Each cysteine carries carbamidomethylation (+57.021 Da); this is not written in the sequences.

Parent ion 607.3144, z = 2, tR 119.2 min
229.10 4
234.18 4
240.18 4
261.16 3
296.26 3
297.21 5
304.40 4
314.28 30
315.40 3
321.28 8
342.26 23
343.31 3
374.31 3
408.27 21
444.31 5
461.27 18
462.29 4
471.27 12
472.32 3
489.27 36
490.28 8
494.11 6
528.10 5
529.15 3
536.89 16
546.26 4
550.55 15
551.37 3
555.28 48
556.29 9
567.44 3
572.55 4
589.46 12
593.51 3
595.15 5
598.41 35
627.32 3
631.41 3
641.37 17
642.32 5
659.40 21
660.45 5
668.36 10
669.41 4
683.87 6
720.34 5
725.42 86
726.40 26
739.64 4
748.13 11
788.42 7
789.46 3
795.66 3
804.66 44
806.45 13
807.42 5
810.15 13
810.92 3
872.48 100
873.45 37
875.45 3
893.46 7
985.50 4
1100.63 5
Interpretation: GGGGLFGIFSSSK [very strong, 99%]
Modified residues: none
Calculated mass: 1212.6139 Da
Mass error: +0.3 ppm
Explained intensity: 77%
Bond coverage: 9 of 12
Neutral mass: 1212.614 Da
Stretches of unproven order: S12-K13
Labelled peaks: 229.10 is b(4), 234.18 is y(2), 314.28 is a(5), 321.28 is y(3), 342.26 is b(5), 408.27 is y(4), 461.27 is a(6), 471.27 is b(6)-H2O, 472.32 is b(6)-H2O+i, 489.27 is b(6), 490.28 is b(6)+i, 546.26 is b(7), 550.55 is y(11)^2, 555.28 is y(5), 556.29 is y(5)+i, 598.41 is precursor-H2O^2, 631.41 is a(8), 641.37 is b(8)-H2O, 642.32 is b(8)-H2O+i, 659.40 is b(8), 660.45 is b(8)+i, 668.36 is y(6), 669.41 is y(6)+i, 725.42 is y(7), 726.40 is y(7)+i, 788.42 is b(9)-H2O, 789.46 is b(9)-H2O+i, 806.45 is b(9), 807.42 is b(9)+i, 872.48 is y(8), 873.45 is y(8)+i, 875.45 is b(10)-H2O, 893.46 is b(10), 985.50 is y(9)

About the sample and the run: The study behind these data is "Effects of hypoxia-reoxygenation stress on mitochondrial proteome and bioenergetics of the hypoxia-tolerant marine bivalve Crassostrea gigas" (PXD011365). The sample is from Magallana gigas. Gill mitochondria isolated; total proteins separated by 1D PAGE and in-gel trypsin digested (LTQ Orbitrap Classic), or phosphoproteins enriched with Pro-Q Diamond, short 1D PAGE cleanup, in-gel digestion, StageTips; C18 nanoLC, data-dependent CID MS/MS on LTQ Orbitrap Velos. Sample details: material: gill mitochondria; extract: phosphoprotein-enriched mitochondrial proteins. Proteins were subjected to digestion with trypsin. The peptide ions were fragmented by CID. The fragment scans are low resolution (about ±0.5 m/z).